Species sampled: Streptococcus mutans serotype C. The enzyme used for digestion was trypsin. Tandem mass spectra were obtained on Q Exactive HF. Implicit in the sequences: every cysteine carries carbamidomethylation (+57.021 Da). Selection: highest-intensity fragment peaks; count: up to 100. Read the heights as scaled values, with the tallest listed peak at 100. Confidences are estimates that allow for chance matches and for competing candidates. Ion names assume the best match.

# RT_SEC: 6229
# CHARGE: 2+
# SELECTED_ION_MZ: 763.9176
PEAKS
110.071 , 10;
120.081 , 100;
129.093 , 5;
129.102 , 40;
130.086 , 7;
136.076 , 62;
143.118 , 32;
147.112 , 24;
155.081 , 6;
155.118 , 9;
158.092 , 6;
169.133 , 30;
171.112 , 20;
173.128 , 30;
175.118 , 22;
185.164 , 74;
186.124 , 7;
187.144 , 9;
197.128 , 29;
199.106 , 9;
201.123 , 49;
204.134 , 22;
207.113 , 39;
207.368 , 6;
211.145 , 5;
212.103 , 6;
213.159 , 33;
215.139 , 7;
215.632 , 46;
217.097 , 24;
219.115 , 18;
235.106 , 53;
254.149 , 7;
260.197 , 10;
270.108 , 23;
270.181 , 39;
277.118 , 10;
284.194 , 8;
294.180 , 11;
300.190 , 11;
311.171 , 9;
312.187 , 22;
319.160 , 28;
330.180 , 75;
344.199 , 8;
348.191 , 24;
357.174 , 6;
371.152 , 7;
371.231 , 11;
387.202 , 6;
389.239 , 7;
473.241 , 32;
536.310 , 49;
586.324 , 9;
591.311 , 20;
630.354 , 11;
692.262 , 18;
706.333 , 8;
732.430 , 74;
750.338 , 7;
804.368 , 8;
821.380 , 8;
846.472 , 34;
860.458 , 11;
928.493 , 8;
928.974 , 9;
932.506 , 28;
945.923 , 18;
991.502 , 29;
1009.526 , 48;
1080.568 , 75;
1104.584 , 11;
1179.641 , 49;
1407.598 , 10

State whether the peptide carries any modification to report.
Nope.

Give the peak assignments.
120.08 immonium F
129.10 y1-H2O+
130.09 y1-NH3+
136.08 immonium Y
143.12 internal VA-CO
147.11 y1+
169.13 internal PV-CO
171.11 internal VA
173.13 internal SI-CO
185.16 internal IV-CO
197.13 internal PV
201.12 internal SI
207.11 a2+
212.10 internal NP
213.16 internal IV
217.10 b2-H2O+
235.11 b2+
260.20 y2+
277.12 internal FE
284.19 internal IVA
300.19 internal SIV
311.17 internal NPV
330.18 b3-H2O+
344.20 internal PVF
348.19 b3+
371.23 y3-H2O+
389.24 y3+
473.24 internal PVFE
536.31 y4+
586.32 internal PVFEI
732.43 y6+
846.47 y7+
1009.53 y8+
1080.57 y9+
1179.64 y10+

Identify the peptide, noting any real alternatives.
1. FSIVAYNPVFEIK, 99%

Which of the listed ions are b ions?
b2 and b3.

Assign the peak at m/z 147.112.
At m/z 147.112: y1+, corresponding to the last residue (K), charge 1+.

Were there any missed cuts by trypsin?
It has none.

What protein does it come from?
Anthranilate synthase component 1 (trpE, A0AAX1K1B5), residues 40 to 52.